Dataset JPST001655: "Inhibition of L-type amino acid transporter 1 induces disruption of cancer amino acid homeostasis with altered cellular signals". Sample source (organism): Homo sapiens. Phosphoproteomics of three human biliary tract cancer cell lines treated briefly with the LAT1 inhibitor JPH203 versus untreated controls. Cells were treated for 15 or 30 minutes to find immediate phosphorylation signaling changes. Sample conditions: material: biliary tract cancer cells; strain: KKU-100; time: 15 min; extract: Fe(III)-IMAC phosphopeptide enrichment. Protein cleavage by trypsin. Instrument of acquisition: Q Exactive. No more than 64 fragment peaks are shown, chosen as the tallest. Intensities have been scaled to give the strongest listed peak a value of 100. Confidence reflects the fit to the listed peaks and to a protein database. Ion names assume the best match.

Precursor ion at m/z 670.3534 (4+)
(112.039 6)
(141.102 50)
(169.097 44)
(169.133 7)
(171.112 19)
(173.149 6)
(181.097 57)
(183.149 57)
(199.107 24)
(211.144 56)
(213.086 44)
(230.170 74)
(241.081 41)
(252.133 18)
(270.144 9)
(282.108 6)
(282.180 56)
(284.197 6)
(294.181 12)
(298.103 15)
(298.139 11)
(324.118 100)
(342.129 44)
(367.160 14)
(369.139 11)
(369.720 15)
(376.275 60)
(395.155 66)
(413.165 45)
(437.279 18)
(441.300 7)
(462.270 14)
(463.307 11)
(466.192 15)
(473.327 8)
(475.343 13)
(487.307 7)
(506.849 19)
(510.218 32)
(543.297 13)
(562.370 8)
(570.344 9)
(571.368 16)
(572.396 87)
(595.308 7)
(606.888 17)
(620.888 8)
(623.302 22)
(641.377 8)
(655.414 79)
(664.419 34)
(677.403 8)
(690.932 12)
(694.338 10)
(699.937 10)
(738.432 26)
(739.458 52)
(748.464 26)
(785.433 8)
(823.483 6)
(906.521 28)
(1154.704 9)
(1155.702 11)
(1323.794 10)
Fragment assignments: y3 at 572.396, y8-H3PO4^2+ at 655.414, whole tag at 230.170, y1 at 376.275, APL internal at 282.180, y10-H3PO4^2+ at 739.458, b4-H3PO4 at 413.165, b3-H3PO4 at 342.129, b2-H3PO4 at 241.081, b5-H3PO4 at 510.218, b6-H3PO4 at 623.302, y5-H3PO4^2+ at 506.849, TAP-H2O internal at 252.133, y7-H3PO4^2+ at 606.888, y6-H3PO4^2+ at 571.368, y2 at 475.343, y9-H3PO4^2+ at 690.932, PAE internal at 298.139, b7-H3PO4 at 694.338, TAP internal at 270.144, PAPAEK[TMT6plex] internal at 823.483
Assignment: [Acetyl]-S[Phospho]ETAPLAPTIPAPAEK[TMT6plex]T[Phospho]PVK[TMT6plex]
P(correct): 0.80
Alternatives: [Acetyl]-SET[Phospho]APLAPTIPAPAEK[TMT6plex]T[Phospho]PVK[TMT6plex] (prob. 0.15)
Protein's organism: Homo sapiens
Precursor neutral mass: 2677.384 Da